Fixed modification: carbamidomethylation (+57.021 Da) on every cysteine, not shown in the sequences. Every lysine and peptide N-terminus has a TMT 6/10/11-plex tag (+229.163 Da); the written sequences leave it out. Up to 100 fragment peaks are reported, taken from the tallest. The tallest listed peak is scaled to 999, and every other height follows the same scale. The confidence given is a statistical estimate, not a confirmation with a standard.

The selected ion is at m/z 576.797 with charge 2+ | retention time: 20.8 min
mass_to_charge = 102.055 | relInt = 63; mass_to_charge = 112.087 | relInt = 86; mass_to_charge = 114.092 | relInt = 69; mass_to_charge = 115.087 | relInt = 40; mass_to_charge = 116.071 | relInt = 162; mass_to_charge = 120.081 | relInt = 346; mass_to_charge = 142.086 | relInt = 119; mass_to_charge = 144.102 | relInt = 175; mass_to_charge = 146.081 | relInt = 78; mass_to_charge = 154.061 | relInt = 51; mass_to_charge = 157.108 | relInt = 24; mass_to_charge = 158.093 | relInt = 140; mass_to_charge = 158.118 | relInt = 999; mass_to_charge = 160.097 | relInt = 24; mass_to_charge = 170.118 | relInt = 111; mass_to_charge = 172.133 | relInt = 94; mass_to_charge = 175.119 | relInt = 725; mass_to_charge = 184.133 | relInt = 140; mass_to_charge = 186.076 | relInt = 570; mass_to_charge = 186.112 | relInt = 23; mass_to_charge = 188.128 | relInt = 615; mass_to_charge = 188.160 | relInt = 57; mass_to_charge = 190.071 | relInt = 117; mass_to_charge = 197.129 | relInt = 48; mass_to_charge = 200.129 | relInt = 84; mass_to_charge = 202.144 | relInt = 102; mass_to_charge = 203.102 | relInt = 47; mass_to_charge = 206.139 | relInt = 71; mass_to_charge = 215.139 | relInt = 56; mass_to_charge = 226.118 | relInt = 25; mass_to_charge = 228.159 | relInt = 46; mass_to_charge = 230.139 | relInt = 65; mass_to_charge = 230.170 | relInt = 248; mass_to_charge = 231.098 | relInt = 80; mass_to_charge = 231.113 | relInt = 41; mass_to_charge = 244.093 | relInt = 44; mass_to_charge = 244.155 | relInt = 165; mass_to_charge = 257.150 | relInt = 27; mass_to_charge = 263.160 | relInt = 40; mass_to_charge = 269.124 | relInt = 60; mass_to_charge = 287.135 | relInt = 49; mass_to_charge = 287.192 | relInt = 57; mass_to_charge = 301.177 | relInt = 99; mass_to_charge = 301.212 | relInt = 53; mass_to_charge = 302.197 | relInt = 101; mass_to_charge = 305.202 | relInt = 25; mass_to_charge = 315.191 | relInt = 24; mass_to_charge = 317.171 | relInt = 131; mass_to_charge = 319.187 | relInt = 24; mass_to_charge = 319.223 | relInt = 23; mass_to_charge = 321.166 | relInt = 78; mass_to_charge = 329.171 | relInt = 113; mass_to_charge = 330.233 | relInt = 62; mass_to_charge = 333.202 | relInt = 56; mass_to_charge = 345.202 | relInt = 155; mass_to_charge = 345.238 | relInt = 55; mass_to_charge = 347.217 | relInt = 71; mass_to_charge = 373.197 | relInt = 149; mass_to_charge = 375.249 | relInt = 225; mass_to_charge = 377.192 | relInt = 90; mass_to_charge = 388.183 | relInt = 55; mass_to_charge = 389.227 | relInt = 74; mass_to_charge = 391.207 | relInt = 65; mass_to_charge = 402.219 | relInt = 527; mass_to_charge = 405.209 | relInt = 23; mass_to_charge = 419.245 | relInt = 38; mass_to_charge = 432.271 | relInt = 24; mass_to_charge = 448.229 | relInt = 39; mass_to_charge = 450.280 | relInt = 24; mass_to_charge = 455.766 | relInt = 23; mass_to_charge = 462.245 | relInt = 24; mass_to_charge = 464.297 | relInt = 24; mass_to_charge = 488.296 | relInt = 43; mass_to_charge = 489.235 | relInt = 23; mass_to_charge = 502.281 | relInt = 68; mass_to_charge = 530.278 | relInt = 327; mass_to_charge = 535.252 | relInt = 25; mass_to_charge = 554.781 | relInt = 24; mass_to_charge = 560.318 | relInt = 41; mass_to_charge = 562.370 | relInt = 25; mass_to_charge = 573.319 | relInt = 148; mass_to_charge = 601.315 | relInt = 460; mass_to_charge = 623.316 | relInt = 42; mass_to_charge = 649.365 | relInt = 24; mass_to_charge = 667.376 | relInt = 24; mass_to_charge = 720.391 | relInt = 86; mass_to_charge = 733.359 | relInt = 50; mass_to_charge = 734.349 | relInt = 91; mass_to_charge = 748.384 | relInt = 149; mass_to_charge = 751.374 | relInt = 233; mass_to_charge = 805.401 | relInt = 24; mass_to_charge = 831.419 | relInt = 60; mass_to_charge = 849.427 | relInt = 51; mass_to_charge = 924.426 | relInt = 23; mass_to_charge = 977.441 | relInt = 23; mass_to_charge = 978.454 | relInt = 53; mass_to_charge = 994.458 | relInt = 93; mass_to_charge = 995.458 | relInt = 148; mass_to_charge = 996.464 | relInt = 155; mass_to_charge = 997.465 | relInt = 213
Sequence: GDQAFTER 0.99
Modifications: only the fixed ones; Formula: C46[13C]4H78N13[15N]O17; Calculated monoisotopic mass: 1151.5774 Da; Backbone bonds with an ion: 7 of 7; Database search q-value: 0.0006; Precursor neutral mass: 1151.579 Da
Fragment assignments: immonium E = 102.055, immonium R-NH3 = 112.087, immonium F = 120.081, y1-H2O = 157.108, y1-NH3 = 158.093, y1 = 175.119, whole tag = 230.170, y2-NH3 = 287.135, b1 = 287.192, y3-NH3 = 388.183, b2 = 402.219, y3 = 405.209, a3 = 502.281, b3 = 530.278, y4-NH3 = 535.252, a4 = 573.319, b4 = 601.315, y5 = 623.316, a5 = 720.391, y6-H2O = 733.359, y6-NH3 = 734.349, b5 = 748.384, y6 = 751.374, b6-H2O = 831.419, b6 = 849.427

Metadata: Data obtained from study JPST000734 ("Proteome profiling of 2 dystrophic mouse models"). The biological material was derived from Mus musculus. Sample conditions: strain: C57BL/6 background; material: tibialis anterior muscle; health: mixed: healthy and Duchenne muscular dystrophy models; time: 80 weeks of age; multiplexed genotypes: wild type, mdx, mdx52 (3 mice each); fraction: IEF fraction 34. The sample was digested using trypsin. Acquisition details: instrument Q Exactive, fragmentation HCD.